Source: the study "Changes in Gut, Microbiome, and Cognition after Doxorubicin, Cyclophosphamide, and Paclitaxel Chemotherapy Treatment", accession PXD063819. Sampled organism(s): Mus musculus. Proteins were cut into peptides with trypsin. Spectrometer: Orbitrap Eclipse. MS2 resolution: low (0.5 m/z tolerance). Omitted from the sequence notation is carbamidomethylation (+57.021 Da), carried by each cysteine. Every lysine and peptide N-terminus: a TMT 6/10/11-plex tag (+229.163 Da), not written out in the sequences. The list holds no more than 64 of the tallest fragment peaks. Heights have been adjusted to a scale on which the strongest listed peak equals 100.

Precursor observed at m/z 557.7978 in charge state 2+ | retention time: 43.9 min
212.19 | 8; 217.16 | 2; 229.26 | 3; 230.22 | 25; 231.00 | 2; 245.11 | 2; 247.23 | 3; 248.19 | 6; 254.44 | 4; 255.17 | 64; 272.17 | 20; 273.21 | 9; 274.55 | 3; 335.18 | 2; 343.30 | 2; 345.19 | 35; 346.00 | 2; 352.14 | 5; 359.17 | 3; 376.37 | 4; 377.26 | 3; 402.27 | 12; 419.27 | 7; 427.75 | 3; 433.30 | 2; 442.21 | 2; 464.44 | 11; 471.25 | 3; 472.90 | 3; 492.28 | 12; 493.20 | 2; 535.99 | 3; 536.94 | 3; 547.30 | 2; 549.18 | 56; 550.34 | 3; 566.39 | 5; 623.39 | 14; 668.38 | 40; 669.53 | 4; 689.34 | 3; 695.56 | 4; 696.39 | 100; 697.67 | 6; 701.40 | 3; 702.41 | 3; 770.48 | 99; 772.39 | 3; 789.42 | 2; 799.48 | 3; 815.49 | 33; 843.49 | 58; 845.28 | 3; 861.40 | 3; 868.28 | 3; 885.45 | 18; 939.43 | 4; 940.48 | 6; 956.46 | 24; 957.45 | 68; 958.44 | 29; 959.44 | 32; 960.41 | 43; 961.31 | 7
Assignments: y2-NH3+ at 255.17, y2+ at 272.17, b1+ at 345.19, y3-NH3+ at 402.27, y3+ at 419.27, a2+ at 464.44, b2+ at 492.28, b2+ M+1 at 493.20, y4+ at 566.39, y5+ at 623.39, b4+ at 696.39, y6+ at 770.48, b5+ at 843.49, b6+ at 940.48
Candidate peptides: {"DFGFFPR": "99%"}
Formula: C52[13C]4H76N11[15N]O12 | Precursor error: +0.0 ppm | Explained intensity: 47% | Bond coverage: 6 of 6 | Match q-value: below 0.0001 | Species: Mus musculus